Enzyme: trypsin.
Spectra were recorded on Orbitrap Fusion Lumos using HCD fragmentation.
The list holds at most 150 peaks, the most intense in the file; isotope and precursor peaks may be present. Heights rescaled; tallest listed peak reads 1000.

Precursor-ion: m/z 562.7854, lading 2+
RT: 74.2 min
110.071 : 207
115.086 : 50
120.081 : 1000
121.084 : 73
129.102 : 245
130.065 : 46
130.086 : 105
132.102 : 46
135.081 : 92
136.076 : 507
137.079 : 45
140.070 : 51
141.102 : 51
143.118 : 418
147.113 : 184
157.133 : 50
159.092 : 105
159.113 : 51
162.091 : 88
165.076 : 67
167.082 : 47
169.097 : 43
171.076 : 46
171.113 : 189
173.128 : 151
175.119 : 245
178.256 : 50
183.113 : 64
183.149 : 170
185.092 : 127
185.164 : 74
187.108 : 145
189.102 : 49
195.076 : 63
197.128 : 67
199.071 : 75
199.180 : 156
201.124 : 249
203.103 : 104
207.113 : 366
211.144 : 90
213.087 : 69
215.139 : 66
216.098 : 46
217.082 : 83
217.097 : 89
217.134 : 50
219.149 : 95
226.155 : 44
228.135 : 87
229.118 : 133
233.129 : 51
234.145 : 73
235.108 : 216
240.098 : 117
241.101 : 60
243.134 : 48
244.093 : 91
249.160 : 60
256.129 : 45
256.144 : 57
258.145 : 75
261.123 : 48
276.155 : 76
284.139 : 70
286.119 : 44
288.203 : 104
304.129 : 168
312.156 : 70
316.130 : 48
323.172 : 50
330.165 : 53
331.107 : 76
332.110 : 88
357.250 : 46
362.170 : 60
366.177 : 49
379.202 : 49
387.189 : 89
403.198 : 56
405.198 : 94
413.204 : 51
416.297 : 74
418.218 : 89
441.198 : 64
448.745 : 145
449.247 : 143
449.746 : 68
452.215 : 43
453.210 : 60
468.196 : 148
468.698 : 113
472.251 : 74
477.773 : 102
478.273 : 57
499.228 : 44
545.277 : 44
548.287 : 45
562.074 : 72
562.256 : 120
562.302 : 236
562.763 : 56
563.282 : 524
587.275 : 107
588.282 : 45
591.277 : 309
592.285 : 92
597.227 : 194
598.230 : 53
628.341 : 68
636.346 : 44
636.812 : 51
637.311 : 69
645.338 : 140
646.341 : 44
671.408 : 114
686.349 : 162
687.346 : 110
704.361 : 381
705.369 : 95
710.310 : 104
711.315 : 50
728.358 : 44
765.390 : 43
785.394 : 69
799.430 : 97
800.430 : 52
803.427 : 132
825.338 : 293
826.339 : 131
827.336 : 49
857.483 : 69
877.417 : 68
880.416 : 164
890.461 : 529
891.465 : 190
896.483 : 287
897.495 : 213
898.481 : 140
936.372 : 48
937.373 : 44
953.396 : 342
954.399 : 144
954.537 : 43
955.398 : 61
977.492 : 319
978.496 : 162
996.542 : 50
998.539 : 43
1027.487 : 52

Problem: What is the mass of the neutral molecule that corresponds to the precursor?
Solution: A neutral mass of 1123.556 Da follows from (m/z − 1.00728) × 2.

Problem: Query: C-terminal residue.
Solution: The residue is lysine (K).

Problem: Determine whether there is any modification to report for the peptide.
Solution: No modification to report.

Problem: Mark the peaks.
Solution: 147.113 [y1 +K] | 276.155 [y2 +E] | 405.198 [y3 +E] | 591.277 [y4 +W] | 704.361 [y5 +L] | 803.427 [y6 +V] | 890.461 [y7 +S] | 977.492 [y8 +S] | 235.108 [b2 +FS] | 129.102 [y1-H2O] | 130.086 [y1-NH3] | 258.145 [y2-H2O] | 387.189 [y3-H2O] | 686.349 [y5-H2O] | 217.097 [b2-H2O] | 304.129 [b3-H2O] | 403.198 [b4-H2O] | 207.113 [a2] | 120.081 [imm(F)] | 159.092 [imm(W)] | 121.084 [imm(F) 13C] | 592.285 [y4 13C] | 687.346 [y5-H2O 13C] | 705.369 [y5 13C] | 891.465 [y7 13C] | 978.496 [y8 13C]

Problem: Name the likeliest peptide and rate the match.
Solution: FSSVLWEEK (confidence 0.99)
Probable co-eluting peptide: VFDESLNFR/2 at m/z 563.78, with 175.119 [y1] | 362.170 [b3] | 636.346 [y5] | 765.390 [y6] | 880.416 [y7] | 1027.487 [y8]